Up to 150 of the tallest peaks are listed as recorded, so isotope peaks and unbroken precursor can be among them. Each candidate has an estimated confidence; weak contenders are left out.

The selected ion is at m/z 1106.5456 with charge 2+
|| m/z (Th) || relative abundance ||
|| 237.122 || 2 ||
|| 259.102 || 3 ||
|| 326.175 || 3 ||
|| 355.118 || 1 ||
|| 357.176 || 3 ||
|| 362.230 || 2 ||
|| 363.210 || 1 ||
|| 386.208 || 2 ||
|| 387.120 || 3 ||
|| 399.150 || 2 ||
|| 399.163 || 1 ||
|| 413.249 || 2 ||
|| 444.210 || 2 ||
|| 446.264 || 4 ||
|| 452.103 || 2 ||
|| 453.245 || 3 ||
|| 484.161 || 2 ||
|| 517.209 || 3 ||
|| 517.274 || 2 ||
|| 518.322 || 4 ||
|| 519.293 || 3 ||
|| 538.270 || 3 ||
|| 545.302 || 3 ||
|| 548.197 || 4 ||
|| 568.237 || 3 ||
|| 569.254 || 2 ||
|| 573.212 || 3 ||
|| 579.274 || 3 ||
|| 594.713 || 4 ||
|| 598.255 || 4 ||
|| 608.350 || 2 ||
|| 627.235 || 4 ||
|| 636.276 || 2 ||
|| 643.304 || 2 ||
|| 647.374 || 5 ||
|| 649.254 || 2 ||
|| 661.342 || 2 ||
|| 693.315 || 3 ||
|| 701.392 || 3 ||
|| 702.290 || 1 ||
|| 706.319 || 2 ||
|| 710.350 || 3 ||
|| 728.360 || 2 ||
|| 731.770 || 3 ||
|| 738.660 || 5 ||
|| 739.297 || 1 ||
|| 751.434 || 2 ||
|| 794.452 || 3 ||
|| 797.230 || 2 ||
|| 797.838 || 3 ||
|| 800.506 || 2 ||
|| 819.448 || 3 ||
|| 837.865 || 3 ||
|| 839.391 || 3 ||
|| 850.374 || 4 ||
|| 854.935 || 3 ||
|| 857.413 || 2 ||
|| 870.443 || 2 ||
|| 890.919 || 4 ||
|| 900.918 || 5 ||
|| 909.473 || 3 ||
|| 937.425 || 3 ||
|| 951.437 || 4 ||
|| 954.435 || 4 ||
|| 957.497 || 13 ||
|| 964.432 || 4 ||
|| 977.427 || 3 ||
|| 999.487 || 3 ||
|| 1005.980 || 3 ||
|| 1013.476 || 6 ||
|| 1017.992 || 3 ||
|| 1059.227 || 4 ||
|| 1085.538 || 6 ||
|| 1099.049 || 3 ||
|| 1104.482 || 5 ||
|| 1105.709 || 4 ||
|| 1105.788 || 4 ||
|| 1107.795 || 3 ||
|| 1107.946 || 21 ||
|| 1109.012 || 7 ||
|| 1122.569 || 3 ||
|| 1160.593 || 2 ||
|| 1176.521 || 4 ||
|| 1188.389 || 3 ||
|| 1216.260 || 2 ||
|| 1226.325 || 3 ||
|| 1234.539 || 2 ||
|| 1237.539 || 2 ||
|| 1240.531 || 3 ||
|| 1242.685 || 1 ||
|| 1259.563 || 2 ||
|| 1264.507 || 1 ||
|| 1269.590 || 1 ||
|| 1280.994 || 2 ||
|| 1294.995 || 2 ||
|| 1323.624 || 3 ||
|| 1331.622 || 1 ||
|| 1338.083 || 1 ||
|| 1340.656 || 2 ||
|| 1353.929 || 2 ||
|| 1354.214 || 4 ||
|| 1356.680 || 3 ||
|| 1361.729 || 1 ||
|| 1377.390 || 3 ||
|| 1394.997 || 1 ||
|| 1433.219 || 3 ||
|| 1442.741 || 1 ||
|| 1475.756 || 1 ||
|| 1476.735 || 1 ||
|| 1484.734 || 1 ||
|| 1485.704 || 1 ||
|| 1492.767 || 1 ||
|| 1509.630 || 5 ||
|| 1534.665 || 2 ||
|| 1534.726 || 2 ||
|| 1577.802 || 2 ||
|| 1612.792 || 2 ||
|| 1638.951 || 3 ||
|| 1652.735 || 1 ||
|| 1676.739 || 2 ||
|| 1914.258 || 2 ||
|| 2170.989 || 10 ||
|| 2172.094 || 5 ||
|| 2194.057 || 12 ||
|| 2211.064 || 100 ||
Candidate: GIVDQSQQAYQEAFEISKK(carb) [low, 40%]; alternatively another sequence or form [low, 60%]
Observed mass: 2211.077 Da
Peak identities: 518.32 = y4 | 647.37 = y5 | 710.35 = b7-H2O | 728.36 = b7 | 794.45 = y6 | 839.39 = b8-NH3 | 1122.57 = y9 | 1356.68 = y11 | 1484.73 = y12 | 1612.79 = y13 | 1676.74 = b15-H2O

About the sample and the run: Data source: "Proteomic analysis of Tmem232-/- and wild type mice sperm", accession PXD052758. Sample organism: Mus musculus. The proteins had been digested by trypsin. The instrument in this experiment was timsTOF Pro. Peaks come from MaxQuant's processed lists, in which most multiply charged fragments are given as 1+.